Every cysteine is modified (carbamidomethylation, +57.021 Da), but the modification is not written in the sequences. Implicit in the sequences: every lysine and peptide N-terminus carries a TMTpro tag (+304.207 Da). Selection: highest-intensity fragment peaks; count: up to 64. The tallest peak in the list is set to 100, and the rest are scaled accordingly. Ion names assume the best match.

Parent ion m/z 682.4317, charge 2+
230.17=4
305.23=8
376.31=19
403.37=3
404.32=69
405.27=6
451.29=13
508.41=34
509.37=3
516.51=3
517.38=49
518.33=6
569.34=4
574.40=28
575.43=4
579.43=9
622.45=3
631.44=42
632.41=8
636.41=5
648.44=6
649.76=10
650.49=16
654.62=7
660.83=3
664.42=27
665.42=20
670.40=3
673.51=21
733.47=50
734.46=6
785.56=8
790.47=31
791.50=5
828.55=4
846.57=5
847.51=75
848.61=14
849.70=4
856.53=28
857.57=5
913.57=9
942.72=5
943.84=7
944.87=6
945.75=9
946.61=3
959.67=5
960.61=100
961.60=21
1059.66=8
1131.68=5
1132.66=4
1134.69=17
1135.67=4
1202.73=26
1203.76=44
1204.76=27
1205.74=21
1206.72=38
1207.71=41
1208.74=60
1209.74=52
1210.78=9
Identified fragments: y1 451.29, y2 508.41, y3 579.43, y4 636.41, y5 733.47, y6 790.47, y7 847.51, y8 960.61, b1 404.32, b2 517.38, b3 574.40, b4 631.44, b6 785.56, b7 856.53, b8 913.57, a1 376.31, a7 828.55, parent-H2O++ 673.51, b1 iso1 405.27, y2 iso1 509.37, b2 iso1 518.33, b3 iso1 575.43, b4 iso1 632.41, y5 iso1 734.46, y6 iso1 791.50, y7 iso1 848.61, b7 iso1 857.57, y8 iso1 961.60
Matches:
1. VLGGPGAGK - 99%
Monoisotopic mass: 1362.8480 Da; Share of listed intensity explained: 56%; Backbone bonds with an ion: 8 of 8; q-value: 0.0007; Protein match: UMP-CMP kinase (CMPK1, P30085); Protein positions: 8-16; Taxon: Homo sapiens; Neutral mass: 1362.849 Da; Cleavage: one end was not made by the enzyme

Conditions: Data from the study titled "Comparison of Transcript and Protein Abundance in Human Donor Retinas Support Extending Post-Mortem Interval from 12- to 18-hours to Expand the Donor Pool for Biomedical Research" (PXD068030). Origin (species): Homo sapiens. Digestion of the proteins employed trypsin. These are CID spectra acquired on Orbitrap Eclipse. Fragment tolerance: 0.5 m/z.